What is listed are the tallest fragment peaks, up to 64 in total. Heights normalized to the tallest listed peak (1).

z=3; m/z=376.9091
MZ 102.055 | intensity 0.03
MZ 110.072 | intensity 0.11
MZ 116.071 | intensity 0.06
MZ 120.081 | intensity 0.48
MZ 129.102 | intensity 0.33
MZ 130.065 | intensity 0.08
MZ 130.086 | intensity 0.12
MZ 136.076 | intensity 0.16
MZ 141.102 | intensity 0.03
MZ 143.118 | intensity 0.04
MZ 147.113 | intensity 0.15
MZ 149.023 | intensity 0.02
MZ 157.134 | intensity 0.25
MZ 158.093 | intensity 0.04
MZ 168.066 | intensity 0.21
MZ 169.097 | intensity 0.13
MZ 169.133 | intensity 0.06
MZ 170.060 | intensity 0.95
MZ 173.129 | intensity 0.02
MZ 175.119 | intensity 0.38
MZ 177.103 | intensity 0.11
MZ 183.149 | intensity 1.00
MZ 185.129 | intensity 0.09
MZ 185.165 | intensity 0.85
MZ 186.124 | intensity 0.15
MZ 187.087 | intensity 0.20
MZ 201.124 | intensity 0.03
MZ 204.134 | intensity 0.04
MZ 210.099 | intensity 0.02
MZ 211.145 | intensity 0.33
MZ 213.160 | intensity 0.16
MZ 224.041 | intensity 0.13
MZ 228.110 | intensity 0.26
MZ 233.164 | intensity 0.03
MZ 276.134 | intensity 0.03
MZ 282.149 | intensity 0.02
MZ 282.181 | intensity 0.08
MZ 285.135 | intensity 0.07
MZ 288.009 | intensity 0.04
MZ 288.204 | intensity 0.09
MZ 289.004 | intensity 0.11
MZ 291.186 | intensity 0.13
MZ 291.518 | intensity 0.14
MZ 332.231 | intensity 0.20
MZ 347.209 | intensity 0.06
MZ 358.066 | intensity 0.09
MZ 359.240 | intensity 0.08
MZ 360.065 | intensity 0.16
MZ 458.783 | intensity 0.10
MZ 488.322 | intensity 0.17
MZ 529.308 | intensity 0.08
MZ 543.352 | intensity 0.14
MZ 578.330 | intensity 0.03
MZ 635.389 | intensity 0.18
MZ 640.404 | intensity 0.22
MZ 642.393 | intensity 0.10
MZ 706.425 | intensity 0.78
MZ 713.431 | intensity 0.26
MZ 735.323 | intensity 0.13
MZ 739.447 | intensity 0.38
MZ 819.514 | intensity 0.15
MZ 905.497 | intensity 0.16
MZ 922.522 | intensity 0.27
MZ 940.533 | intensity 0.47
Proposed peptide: LVPIAFGVK[Carbamidomethyl]K
How sure: 0.75
Precursor neutral mass: 1127.705 Da
Assignments:
- Imm-F, 120.081
- y1-H2O, 129.102
- y1-NH3, 130.086
- y1, 147.113
- a2, 185.165
- b2, 213.160
- int. AFG, 276.134
- int. PIA, 282.181
- y2, 332.231
- y8²⁺, 458.783
- y4, 488.322
- y5, 635.389
- y6, 706.425
- y7, 819.514

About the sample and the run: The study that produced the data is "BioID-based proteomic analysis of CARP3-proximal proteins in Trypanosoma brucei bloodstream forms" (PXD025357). Derived from Trypanosoma brucei. The peptides result from digestion with trypsin. What were the spectra measured on? Q Exactive. The peak lists were processed by MaxQuant, which moves fragments of known charge to their 1+ m/z.